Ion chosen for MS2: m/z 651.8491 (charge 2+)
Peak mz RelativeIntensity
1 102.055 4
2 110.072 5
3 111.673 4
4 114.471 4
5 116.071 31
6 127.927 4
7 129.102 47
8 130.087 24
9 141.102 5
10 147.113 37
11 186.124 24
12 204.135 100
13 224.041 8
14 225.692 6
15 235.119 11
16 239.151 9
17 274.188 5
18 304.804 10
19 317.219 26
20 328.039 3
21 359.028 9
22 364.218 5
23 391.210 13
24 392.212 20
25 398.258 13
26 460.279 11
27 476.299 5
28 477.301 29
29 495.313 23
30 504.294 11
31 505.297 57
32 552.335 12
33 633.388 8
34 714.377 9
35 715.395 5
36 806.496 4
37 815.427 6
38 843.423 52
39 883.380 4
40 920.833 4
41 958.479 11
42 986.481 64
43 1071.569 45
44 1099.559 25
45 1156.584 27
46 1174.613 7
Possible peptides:
#1 VRDLTEEE(+14.02)LGK (90%)
Modified residues: methylation on E8
Calculated monoisotopic mass: 1301.6827 Da
Error: +0.7 ppm
Matched intensity: 62%
Backbone bonds with an ion: 5 of 10
Source protein: Small ribosomal subunit protein uS13 (rpsM, P20282)
Neutral mass: 1301.684 Da
Order not fixed by the main ion series: V1-E6
Annotation: imm E (102.06) | y1-H2O (129.10) | y1-NH3 (130.09) | y1 (147.11) | y2-H2O (186.12) | y2 (204.14) | b2-NH3 (239.15) | y3 (317.22) | y4 (460.28) | b6 (714.38) | a7 (815.43) | b7 (843.42) | a8 (958.48) | b8 (986.48) | a9 (1071.57) | b9 (1099.56) | b10 (1156.58)

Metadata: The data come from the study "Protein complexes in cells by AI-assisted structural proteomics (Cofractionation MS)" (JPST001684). Origin (species): Bacillus subtilis subsp. subtilis str. 168. Sample details: strain: 168. The peptides result from digestion with trypsin. Tandem mass spectra were obtained on Q Exactive.